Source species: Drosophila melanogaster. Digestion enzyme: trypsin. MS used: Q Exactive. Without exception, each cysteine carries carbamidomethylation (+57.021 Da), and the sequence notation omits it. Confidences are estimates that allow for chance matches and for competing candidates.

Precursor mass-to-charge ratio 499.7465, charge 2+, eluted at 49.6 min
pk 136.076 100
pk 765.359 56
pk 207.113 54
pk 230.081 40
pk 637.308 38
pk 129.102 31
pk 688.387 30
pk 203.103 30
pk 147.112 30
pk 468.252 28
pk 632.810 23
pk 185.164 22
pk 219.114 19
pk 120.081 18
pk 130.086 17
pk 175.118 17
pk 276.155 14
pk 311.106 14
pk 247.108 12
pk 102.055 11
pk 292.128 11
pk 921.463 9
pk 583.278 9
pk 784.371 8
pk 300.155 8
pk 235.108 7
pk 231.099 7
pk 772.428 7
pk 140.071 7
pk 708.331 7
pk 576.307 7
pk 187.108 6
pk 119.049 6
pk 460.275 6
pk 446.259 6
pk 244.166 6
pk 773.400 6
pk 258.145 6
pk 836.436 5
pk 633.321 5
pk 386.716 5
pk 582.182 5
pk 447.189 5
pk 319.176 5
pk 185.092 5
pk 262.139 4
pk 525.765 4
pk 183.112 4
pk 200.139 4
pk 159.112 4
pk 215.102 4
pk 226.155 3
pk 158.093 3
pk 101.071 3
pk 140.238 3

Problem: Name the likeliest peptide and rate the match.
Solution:
1. YM(ox)LDAIEK | high

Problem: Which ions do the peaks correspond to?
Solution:
- 136.076: immonium Y
- 129.102: y1-H2O
- 688.387: y6
- 147.112: y1
- 130.086: y1-NH3
- 276.155: y2
- 311.106: b2
- 247.108: b2-CH4SO
- 102.055: immonium E
- 300.155: internal LDA
- 460.275: y4
- 258.145: y2-H2O
- 447.189: internal M(ox)LDA

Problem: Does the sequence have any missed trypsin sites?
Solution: No missed sites.